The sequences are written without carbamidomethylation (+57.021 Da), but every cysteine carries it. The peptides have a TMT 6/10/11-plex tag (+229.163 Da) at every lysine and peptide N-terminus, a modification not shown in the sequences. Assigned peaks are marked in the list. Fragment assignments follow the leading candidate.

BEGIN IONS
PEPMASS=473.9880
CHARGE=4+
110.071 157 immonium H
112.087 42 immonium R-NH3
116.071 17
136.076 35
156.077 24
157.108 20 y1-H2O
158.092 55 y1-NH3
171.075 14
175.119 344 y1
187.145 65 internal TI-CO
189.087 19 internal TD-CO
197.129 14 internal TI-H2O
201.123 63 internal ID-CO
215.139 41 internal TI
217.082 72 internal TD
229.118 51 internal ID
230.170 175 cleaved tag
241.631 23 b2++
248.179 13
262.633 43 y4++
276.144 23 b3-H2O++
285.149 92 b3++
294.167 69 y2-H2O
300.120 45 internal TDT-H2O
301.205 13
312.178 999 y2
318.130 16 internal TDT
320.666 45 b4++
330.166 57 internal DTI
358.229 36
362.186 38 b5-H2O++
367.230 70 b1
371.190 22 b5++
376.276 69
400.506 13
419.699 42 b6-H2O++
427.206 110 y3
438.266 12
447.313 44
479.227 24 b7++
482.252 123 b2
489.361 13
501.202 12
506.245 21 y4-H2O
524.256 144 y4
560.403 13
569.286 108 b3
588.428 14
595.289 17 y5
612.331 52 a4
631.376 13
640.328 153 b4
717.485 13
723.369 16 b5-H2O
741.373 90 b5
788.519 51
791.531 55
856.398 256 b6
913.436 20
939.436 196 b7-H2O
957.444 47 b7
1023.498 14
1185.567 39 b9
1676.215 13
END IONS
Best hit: HDSATDTIDIAPN[+0.9840]HR
Confidence in the match: 0.99
Other contenders: none close
Calculated mass: 1891.9227 Da
Precursor error: +0.1 ppm
Explained intensity: 89%
Bonds covered: 13 of 14
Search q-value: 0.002
Residues the ladder does not order: I8-D9

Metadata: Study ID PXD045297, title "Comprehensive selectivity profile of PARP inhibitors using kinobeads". Species: Homo sapiens. Sample details: material: lysate mix of HEK293, K-562, HepG2 cells and placenta; method: kinobeads pull-down, TMT labelled. Protein cleavage by trypsin.